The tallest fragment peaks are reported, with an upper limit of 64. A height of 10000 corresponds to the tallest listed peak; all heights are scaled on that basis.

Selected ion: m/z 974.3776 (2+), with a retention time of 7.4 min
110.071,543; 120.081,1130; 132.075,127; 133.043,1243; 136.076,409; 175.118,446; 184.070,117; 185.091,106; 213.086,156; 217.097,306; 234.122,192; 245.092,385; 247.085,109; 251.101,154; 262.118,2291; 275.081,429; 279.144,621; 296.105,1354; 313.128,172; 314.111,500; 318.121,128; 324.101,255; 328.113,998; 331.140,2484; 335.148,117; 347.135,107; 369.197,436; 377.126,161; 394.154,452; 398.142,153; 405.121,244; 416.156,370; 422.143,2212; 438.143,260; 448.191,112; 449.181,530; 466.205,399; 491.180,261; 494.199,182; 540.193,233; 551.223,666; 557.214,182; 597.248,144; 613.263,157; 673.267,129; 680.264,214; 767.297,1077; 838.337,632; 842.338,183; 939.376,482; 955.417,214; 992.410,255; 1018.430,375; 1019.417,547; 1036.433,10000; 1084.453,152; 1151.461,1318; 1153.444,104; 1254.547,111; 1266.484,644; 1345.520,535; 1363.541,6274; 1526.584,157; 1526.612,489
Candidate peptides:
1. FNC[Carbamidomethyl]YPDDPTASEESC[Carbamidomethyl]R	secure, 99%
Formula: C79H114N22O32S2; Calculated mass: 1946.7411 Da; Explained intensity: 80%; Bond coverage: 14 of 15; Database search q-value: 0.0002; Residues whose order the peaks leave open: F1-N2
Ion assignments:
ion	m/z
y9	1036.433
y12	1363.541
b2	262.118
b3	422.143
internal C[Carbamidomethyl]Y-CO	296.105
y10	1151.461
imm. C(cam)	133.043
imm. F	120.081
y6	767.297
internal PDD	328.113
y4	551.223
y11	1266.484
y7	838.337
y9-NH3	1019.417
y12-H2O	1345.520
y13	1526.612
y8	939.376
a3	394.154
y1	175.118
internal NC[Carbamidomethyl]	275.081
imm. Y	136.076
b2-NH3	245.092
y9-H2O	1018.430
internal YPDD	491.180
internal NC[Carbamidomethyl]Y	438.143
internal C[Carbamidomethyl]Y	324.101
b3-NH3	405.121
y5	680.264
a2	234.122
b13	1526.584
internal PD	213.086
internal PDDPTA	597.248
y12-H2O 2+	673.267
y2-NH3	318.121
y2	335.148
internal NC[Carbamidomethyl]-CO	247.085
internal PD-CO	185.091

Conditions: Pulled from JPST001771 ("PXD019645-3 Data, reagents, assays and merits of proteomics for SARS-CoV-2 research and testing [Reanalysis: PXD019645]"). Digestion enzyme: trypsin. Acquisition instrument: Orbitrap Fusion Lumos.